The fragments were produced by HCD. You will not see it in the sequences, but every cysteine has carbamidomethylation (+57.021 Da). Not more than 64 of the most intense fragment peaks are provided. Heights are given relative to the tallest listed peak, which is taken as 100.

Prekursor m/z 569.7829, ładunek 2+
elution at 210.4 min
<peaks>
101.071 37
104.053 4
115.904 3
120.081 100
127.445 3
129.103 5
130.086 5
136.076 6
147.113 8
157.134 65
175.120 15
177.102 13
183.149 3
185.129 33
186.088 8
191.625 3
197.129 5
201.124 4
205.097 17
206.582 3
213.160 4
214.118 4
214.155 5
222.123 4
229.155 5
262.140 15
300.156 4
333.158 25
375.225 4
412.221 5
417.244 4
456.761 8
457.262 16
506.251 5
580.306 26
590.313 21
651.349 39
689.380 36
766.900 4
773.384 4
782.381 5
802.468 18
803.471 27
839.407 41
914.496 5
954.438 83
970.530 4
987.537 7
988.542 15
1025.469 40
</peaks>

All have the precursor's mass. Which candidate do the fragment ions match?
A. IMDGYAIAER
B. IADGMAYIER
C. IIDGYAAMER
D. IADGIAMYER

Selected: B, IADGMAYIER.

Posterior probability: 99%
Peak assignments:
imm(M) 104.053
imm(Y) 136.076
a2 157.134
y1 175.120
b2 185.129
b3 300.156
y3 417.244
y4 580.306
y5 651.349
y6 782.381
y7 839.407
y8 954.438
y9 1025.469